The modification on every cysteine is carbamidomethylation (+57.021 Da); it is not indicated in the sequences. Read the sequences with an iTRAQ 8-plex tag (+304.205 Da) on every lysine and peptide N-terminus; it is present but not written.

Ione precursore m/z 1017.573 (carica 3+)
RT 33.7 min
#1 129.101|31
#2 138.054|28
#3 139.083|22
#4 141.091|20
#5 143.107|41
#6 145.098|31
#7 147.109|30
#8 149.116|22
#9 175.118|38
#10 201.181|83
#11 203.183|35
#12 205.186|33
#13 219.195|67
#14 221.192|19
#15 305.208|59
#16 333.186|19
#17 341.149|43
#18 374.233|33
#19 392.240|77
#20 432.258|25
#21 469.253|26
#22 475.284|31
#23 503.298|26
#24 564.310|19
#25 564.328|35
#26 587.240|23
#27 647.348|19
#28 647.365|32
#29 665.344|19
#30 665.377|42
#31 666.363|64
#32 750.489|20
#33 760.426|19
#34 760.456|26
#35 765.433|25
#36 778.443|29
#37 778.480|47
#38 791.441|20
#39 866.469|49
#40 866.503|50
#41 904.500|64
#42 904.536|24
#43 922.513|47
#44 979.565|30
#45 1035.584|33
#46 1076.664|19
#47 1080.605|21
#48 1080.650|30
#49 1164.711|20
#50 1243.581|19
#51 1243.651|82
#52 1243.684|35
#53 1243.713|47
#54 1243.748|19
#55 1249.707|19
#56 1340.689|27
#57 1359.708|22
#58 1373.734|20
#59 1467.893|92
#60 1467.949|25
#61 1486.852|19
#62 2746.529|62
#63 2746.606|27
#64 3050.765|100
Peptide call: STATISGLKPGADYTITVYAVTGR
Confidence: near certain, 99%
Competing matches: none close
Molecular formula: C122[13C]14H224N34[15N]2O42
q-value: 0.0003
Protein match: Fibronectin (FN1, A0ABI7ZUC0)
Location: 1592-1615
Taxon: Felis catus
Measured neutral mass: 3049.697 Da
Order not shown by the fragments: T2-A3, I5-G7, P10-D13, T22-G23
Fragment assignments: 175.118 -> y1; 333.186 -> y3; 432.258 -> y4; 503.298 -> y5; 666.363 -> y6; 765.433 -> y7; 866.469 -> y8; 979.565 -> y9; 1080.605 -> y10; 1243.684 -> y11; 392.240 -> b1; 564.328 -> b3; 665.377 -> b4; 922.513 -> b7; 1035.584 -> b8; 1467.893 -> b9; 904.536 -> b13^2; 1340.689 -> y12-18; 475.284 -> b2-18; 647.365 -> b4-18; 760.456 -> b5-18; 904.500 -> b7-18

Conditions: The sample comes from Felis catus. Recorded for this sample: time: 7 days post-infection. Digestion of the proteins employed trypsin. Analysis was carried out on TripleTOF 5600.